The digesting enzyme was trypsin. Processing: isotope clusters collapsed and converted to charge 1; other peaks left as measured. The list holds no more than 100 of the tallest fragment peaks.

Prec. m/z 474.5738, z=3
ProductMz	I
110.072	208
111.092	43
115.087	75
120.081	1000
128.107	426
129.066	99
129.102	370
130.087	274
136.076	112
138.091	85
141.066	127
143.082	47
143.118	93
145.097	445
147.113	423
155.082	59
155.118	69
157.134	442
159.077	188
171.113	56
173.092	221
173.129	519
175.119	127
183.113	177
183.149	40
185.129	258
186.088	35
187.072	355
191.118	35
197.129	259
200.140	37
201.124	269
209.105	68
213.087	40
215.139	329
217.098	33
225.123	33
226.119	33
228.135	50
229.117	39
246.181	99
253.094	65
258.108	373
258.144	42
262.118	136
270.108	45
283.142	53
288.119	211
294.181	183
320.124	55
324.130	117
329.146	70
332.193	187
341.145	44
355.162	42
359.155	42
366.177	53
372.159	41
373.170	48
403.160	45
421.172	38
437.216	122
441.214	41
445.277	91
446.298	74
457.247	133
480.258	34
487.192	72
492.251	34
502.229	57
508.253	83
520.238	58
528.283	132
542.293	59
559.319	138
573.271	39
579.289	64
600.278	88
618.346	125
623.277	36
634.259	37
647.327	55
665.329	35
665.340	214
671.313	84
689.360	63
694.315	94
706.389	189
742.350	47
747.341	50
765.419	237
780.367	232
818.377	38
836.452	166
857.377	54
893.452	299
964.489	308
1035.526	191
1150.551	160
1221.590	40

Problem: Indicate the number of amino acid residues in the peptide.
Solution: Peptide length = 13 residues.

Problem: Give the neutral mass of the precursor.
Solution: The neutral mass is 1420.700 Da, from (m/z − 1.00728) × 3.

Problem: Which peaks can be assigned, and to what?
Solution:
| m/z | ion |
|---|---|
| 147.11 | y1+ +K |
| 294.18 | y2+ +F |
| 457.25 | y3+ +Y |
| 528.28 | y4+ +A |
| 665.34 | y5+ +H |
| 780.37 | y6+ +D |
| 893.45 | y7+ +L |
| 964.49 | y8+ +A |
| 1035.53 | y9+ +A |
| 1150.55 | y10+ +D |
| 1221.59 | y11+ +A |
| 201.12 | b2+ +VT |
| 129.10 | y1-H2O+ |
| 130.09 | y1-NH3+ |
| 183.11 | b2-H2O+ |
| 173.13 | a2+ |
| 258.11 | internal-ADA |
| 270.11 | internal-TAD-H2O |
| 288.12 | internal-TAD |
| 324.13 | internal-DHA |
| 329.15 | internal-ADAA |
| 359.16 | internal-TADA |
| 366.18 | internal-LDH |
| 437.22 | internal-ALDH |
| 487.19 | internal-DHAY |
| 110.07 | Imm-H |
| 120.08 | Imm-F |
| 136.08 | Imm-Y |

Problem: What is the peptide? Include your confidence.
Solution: VTADAALDHAYFK
How sure: 99%
Close rivals: none

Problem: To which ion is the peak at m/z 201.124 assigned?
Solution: m/z 201.124, ion b2+, the first 2 residues (VT), charge 1+.

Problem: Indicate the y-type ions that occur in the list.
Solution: y1, y2, y3, y4, y5, y6, y7, y8, y9, y10 and y11.

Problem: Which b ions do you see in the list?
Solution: b2.